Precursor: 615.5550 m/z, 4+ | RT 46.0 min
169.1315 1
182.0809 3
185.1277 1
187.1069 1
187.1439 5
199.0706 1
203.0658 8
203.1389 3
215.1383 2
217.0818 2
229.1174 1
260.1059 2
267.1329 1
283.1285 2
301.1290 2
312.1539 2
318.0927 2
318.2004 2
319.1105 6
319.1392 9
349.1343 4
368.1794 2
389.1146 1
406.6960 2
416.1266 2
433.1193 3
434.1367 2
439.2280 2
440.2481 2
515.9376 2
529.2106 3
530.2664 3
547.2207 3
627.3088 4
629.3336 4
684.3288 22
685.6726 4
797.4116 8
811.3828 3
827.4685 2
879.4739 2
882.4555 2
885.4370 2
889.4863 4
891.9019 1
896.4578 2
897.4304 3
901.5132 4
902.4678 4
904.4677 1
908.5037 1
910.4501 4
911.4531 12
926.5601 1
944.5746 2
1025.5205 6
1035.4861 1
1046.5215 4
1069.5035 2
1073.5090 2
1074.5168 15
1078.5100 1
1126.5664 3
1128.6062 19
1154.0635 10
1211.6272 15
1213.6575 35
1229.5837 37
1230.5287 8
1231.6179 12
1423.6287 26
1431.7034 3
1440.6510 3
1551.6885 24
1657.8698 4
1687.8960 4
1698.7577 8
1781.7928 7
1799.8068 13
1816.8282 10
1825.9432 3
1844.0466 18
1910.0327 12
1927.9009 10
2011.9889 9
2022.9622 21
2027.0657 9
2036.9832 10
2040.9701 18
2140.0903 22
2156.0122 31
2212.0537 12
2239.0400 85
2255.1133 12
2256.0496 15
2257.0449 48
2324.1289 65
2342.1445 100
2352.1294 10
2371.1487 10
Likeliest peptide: SDDDHGVKFREHQFTKIDTIA
Posterior probability: 0.99
Modifications: none
Chemical formula: C107H163N31O36
Theoretical neutral mass: 2458.1877 Da
Precursor mass error: +1.3 ppm
Intensity explained: 34%
Bond coverage: 11 of 20
Taxon: Homo sapiens
Neutral mass: 2458.191 Da
Order taken from the database: S1-D2, H5-H12, I20-A21
Explained peaks: 2239.0400 (b19-H2O) | 2257.0449 (b19) | 2156.0122 (b18) | 1423.6287 (b12) | 1551.6885 (b13) | 2022.9622 (b17-H2O) | 2040.9701 (b17) | 1799.8068 (b15) | 2352.1294 (b20-H2O) | 1927.9009 (b16) | 2027.0657 (y17) | 1698.7577 (b14) | 203.0658 (b2) | 1781.7928 (b15-H2O) | 203.1389 (y2) | 433.1193 (b4) | 318.0927 (b3) | 1069.5035 (b18-H2O++) | 908.5037 (y8) | 185.1277 (y2-H2O) | 1078.5100 (b18++)

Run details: Species in the dataset: Homo sapiens and Human immunodeficiency virus 1. The sample: strain: CD4.221-C*12:02; material: B lymphoblastoid cells; treatment: HIV-1 NL4-3 infection; genotype: virus wild type; time: 3 days post infection; extract: HLA class I peptides (W6/32 immunoprecipitation); fraction: odd fraction pool. The workflow contained no protease digestion step. Tandem mass spectra were obtained on Q Exactive HF.